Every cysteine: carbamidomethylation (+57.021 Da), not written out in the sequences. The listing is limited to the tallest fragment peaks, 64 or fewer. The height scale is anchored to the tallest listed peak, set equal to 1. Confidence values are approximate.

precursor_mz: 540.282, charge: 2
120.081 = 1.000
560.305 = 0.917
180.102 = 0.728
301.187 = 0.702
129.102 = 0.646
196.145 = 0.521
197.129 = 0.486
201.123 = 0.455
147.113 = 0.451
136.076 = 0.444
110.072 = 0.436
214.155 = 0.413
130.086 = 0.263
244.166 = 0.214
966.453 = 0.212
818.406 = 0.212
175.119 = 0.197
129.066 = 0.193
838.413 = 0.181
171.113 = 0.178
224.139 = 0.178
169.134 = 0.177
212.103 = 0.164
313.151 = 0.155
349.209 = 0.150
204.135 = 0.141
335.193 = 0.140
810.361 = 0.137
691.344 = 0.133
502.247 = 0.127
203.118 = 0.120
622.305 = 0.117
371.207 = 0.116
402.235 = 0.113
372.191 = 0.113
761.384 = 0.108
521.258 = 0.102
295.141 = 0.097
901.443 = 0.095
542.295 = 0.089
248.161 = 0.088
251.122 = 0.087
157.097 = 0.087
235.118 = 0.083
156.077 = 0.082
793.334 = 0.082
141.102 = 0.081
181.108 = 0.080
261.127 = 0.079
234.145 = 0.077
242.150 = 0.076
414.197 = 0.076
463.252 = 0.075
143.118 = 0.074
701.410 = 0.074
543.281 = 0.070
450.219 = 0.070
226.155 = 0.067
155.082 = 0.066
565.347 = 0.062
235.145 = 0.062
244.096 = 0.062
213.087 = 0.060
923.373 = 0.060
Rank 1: QIFMPNTTK
Confidence in the match: 99%
Modified residues: none
Elemental formula: C48H78N12O14S
Calculated monoisotopic mass: 1078.5481 Da
Matched intensity: 41%
Order not shown by the fragments: Q1-I2
Identified fragments: {"y1 +K": 147.113, "y2 +T": 248.161, "y3 +T": 349.209, "y4 +N": 463.252, "y5 +P": 560.305, "y6 +M": 691.344, "y7 +F": 838.413, "b2 +QI": 242.150, "y1-H2O": 129.102, "y1-NH3": 130.086, "y5-H2O": 542.295, "y5-NH3": 543.281, "b2-H2O": 224.139, "b3-H2O": 371.207, "b3-NH3": 372.191, "b4-H2O": 502.247, "a2": 214.155, "int. PNT-H2O": 295.141, "int. PNT": 313.151, "int. PNTT": 414.197, "immonium F": 120.081}

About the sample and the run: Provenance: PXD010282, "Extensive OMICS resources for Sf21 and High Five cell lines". The study's record names Spodoptera frugiperda and Trichoplusia ni. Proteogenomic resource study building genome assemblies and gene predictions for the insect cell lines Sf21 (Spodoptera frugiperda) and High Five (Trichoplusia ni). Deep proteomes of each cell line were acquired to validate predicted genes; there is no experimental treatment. Proteolysis was carried out with trypsin. Note that fragments of known charge are reported as if singly charged.